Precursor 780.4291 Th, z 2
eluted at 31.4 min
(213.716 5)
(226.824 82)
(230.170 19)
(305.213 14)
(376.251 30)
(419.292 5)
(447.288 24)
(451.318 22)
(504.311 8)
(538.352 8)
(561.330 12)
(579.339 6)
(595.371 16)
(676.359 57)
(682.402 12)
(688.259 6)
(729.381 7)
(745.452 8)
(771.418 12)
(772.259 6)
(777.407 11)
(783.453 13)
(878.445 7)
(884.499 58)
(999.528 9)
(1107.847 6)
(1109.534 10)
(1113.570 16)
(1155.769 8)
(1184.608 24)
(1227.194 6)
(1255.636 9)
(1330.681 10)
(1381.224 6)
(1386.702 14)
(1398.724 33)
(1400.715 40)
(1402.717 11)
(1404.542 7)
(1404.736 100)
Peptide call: (tmtpro)-AAGGN(deam)TTSGSK(tmtpro), probability 0.99
Modified residues: a TMTpro tag on the N-terminus, deamidation on N5 and a TMTpro tag on K11 | Chemical formula: C52[13C]14H112N14[15N]4O24 | Monoisotopic mass: 1558.8448 Da | Error: -0.7 ppm | Share of listed intensity explained: 49% | Residues whose order the peaks leave open: none
Peak annotations: 305.21: tag ion | 376.25: b1 | 419.29: a2 | 447.29: b2 | 451.32: y1 | 504.31: b3 | 538.35: y2 | 561.33: b4 | 595.37: y3 | 676.36: b5 | 682.40: y4 | 771.42: parent-H2O^2 | 777.41: b6 | 783.45: y5 | 878.45: b7 | 884.50: y6 | 999.53: y7 | 1109.53: b10 | 1113.57: y9 | 1184.61: y10

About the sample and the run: Proteolysis was carried out with trypsin. Tandem mass spectra were obtained on Orbitrap Fusion Lumos.